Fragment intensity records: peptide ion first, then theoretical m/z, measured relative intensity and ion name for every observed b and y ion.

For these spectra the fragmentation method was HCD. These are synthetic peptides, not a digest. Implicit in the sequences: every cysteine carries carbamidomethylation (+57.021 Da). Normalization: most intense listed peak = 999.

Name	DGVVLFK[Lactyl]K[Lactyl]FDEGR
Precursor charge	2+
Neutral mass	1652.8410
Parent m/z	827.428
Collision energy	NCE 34
1382.731 / 232 = y_10; 1283.663 / 782 = y_9; 1170.579 / 999 = y_8; 1023.511 / 660 = y_7; 831.461 / 15 = b_7
823.394 / 497 = y_6; 642.335 / 16 = y_9^2+; 631.345 / 20 = b_6; 623.278 / 252 = y_5; 585.793 / 56 = y_8^2+
512.259 / 47 = y_7^2+; 484.277 / 58 = b_5; 476.210 / 143 = y_4; 371.193 / 260 = b_4; 361.183 / 352 = y_3
272.124 / 898 = b_3; 232.140 / 190 = y_2; 175.119 / 76 = y_1; 173.056 / 72 = b_2
//

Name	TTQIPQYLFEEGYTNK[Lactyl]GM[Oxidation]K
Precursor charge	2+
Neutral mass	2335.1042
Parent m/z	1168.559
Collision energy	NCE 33
1892.874 / 224 = y_15; 1667.762 / 304 = y_13; 1504.699 / 208 = y_12; 1391.615 / 536 = y_11; 1244.546 / 346 = y_10
986.461 / 372 = y_8; 946.940 / 208 = y_15^2+; 929.440 / 270 = y_7; 766.376 / 338 = y_6; 665.329 / 253 = y_5
444.245 / 408 = b_4; 351.170 / 270 = y_3; 331.161 / 999 = b_3; 203.103 / 200 = b_2; 147.113 / 351 = y_1
//

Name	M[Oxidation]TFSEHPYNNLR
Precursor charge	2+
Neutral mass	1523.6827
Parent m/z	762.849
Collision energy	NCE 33
1377.655 / 18 = y_11; 1276.607 / 144 = y_10; 1129.538 / 216 = y_9; 1042.506 / 105 = y_8; 913.464 / 298 = y_7
776.405 / 999 = y_6; 749.292 / 63 = b_6; 689.331 / 49 = y_11^2+; 679.352 / 60 = y_5; 638.807 / 104 = y_10^2+
612.233 / 30 = b_5; 565.273 / 65 = y_9^2+; 516.289 / 56 = y_4; 483.191 / 17 = b_4; 457.236 / 94 = y_7^2+
402.246 / 41 = y_3; 396.159 / 68 = b_3; 388.706 / 20 = y_6^2+; 288.203 / 29 = y_2; 249.090 / 162 = b_2
175.119 / 147 = y_1
//

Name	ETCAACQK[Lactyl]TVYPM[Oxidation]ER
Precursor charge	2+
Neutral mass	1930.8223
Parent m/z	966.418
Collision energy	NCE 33
1239.604 / 162 = y_9; 1111.545 / 211 = y_8; 911.429 / 370 = y_7; 810.381 / 216 = y_6; 711.313 / 664 = y_5
548.250 / 999 = y_4; 451.197 / 30 = y_3; 304.162 / 52 = y_2; 231.098 / 59 = b_2; 175.119 / 504 = y_1
//

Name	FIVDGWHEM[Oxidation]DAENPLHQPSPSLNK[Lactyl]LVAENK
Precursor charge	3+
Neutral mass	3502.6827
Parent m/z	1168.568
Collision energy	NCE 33
1770.779 / 157 = b_15; 1560.642 / 210 = b_13; 1468.801 / 999 = y_13; 1284.716 / 206 = y_11; 1018.452 / 229 = b_17^2+
984.457 / 199 = b_8; 954.423 / 155 = b_16^2+; 780.825 / 178 = b_13^2+; 723.803 / 119 = b_12^2+; 673.388 / 98 = y_6
560.304 / 274 = y_5; 461.235 / 434 = y_4; 261.160 / 470 = b_2; 261.156 / 470 = y_2; 147.113 / 206 = y_1
//

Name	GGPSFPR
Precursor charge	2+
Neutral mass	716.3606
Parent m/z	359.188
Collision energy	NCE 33
419.240 / 999 = y_3; 272.172 / 484 = y_2; 212.103 / 16 = b_3; 175.119 / 852 = y_1; 115.050 / 12 = b_2
//

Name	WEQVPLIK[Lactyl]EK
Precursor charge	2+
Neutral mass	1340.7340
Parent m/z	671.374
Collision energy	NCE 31
1195.636 / 12 = b_9; 1155.662 / 55 = y_9; 1066.593 / 4 = b_8; 1026.619 / 82 = y_8; 898.561 / 197 = y_7
799.492 / 999 = y_6; 702.440 / 24 = y_5; 598.322 / 7 = b_9^2+; 589.356 / 147 = y_4; 578.335 / 4 = y_9^2+
543.256 / 66 = b_4; 476.271 / 242 = y_3; 449.784 / 35 = y_7^2+; 444.188 / 418 = b_3; 400.250 / 41 = y_6^2+
316.129 / 295 = b_2; 276.155 / 94 = y_2; 147.113 / 111 = y_1
//

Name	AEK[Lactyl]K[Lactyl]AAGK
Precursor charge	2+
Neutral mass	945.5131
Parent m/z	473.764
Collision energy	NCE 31
875.483 / 73 = y_7; 746.441 / 672 = y_6; 743.393 / 64 = b_6; 672.356 / 47 = b_5; 546.325 / 607 = y_5
401.203 / 295 = b_3; 373.724 / 240 = y_6^2+; 346.208 / 293 = y_4; 275.171 / 286 = y_3; 204.134 / 320 = y_2
201.087 / 394 = b_2; 147.113 / 999 = y_1
//

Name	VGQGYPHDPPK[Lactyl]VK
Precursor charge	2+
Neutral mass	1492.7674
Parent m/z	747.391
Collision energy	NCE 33
1347.669 / 18 = b_12; 1248.601 / 43 = b_11; 1209.626 / 39 = y_10; 1152.605 / 13 = y_9; 1048.485 / 7 = b_10
989.541 / 322 = y_8; 951.432 / 10 = b_9; 892.489 / 35 = y_7; 854.379 / 211 = b_8; 755.430 / 47 = y_6
739.352 / 22 = b_7; 697.857 / 36 = y_12^2+; 669.346 / 5 = y_11^2+; 640.403 / 999 = y_5; 624.804 / 8 = b_11^2+
605.317 / 16 = y_10^2+; 543.350 / 76 = y_4; 505.241 / 26 = b_5; 495.274 / 115 = y_8^2+; 446.748 / 49 = y_7^2+
446.297 / 31 = y_3; 342.177 / 45 = b_4; 285.156 / 37 = b_3; 246.181 / 47 = y_2; 157.097 / 28 = b_2
147.113 / 84 = y_1
//

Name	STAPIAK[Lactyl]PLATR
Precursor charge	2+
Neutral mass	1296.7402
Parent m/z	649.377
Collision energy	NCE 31
1109.668 / 33 = y_10; 1038.631 / 615 = y_9; 951.551 / 7 = b_9; 941.578 / 110 = y_8; 828.494 / 956 = y_7
757.457 / 369 = y_6; 557.341 / 823 = y_5; 555.338 / 165 = y_10^2+; 519.819 / 999 = y_9^2+; 471.293 / 66 = y_8^2+
460.288 / 19 = y_4; 357.177 / 76 = b_4; 347.204 / 178 = y_3; 276.167 / 133 = y_2; 260.124 / 46 = b_3
189.087 / 89 = b_2; 175.119 / 406 = y_1
//

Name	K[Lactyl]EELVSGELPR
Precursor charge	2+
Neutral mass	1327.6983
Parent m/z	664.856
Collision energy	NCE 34
1128.589 / 349 = y_10; 999.547 / 985 = y_9; 870.504 / 466 = y_8; 757.420 / 795 = y_7; 658.352 / 999 = y_6
572.293 / 132 = b_4; 571.320 / 240 = y_5; 459.209 / 702 = b_3; 385.256 / 178 = y_3; 330.166 / 442 = b_2
272.172 / 192 = y_2; 175.119 / 338 = y_1
//

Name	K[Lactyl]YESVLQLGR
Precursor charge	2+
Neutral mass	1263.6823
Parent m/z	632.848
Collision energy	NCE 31
1064.573 / 291 = y_9; 920.472 / 5 = b_7; 901.510 / 999 = y_8; 792.414 / 12 = b_6; 772.468 / 604 = y_7
685.436 / 74 = y_6; 679.330 / 28 = b_5; 586.367 / 289 = y_5; 580.261 / 16 = b_4; 493.229 / 226 = b_3
473.283 / 100 = y_4; 451.259 / 5 = y_8^2+; 364.187 / 318 = b_2; 345.224 / 136 = y_3; 232.140 / 218 = y_2
175.119 / 308 = y_1
//

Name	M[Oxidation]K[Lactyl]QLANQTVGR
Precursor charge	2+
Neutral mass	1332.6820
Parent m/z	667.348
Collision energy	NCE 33
1186.654 / 114 = y_10; 986.538 / 999 = y_9; 902.440 / 10 = b_7; 858.479 / 906 = y_8; 774.381 / 12 = b_6
745.395 / 911 = y_7; 674.358 / 500 = y_6; 660.339 / 30 = b_5; 593.831 / 11 = y_10^2+; 589.301 / 88 = b_4
560.315 / 146 = y_5; 502.247 / 8 = b_8^2+; 493.773 / 7 = y_9^2+; 476.217 / 409 = b_3; 432.257 / 194 = y_4
348.159 / 563 = b_2; 331.209 / 114 = y_3; 232.140 / 320 = y_2; 175.119 / 133 = y_1
//

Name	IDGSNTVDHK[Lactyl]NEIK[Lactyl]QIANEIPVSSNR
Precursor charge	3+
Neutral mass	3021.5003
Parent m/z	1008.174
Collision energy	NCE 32
1823.877 / 17 = b_15; 1695.818 / 22 = b_14; 1527.812 / 42 = y_13; 1495.702 / 137 = b_13; 1397.702 / 37 = y_24^2+
1382.618 / 40 = b_12; 1367.680 / 3 = b_24^2+; 1327.696 / 60 = y_12; 1280.648 / 8 = b_22^2+; 1268.654 / 12 = y_21^2+
1253.576 / 14 = b_11; 1199.638 / 67 = y_11; 1168.596 / 34 = y_19^2+; 1139.533 / 64 = b_10; 1126.046 / 79 = b_19^2+
1111.082 / 6 = y_18^2+; 1086.554 / 308 = y_10; 1042.553 / 3 = y_17^2+; 1015.517 / 306 = y_9; 1004.503 / 8 = b_17^2+
968.984 / 70 = b_16^2+; 912.442 / 190 = b_15^2+; 901.474 / 62 = y_8; 848.413 / 87 = b_14^2+; 772.431 / 200 = y_7
748.355 / 22 = b_13^2+; 691.813 / 58 = b_12^2+; 687.331 / 14 = b_7; 659.347 / 999 = y_6; 627.291 / 11 = b_11^2+
562.294 / 16 = y_5; 508.262 / 8 = y_9^2+; 487.215 / 20 = b_5; 470.212 / 10 = b_9^2+; 463.226 / 103 = y_4
386.719 / 20 = y_7^2+; 376.194 / 46 = y_3; 373.172 / 10 = b_4; 330.177 / 61 = y_6^2+; 289.162 / 5 = y_2
286.140 / 7 = b_3; 175.119 / 90 = y_1
//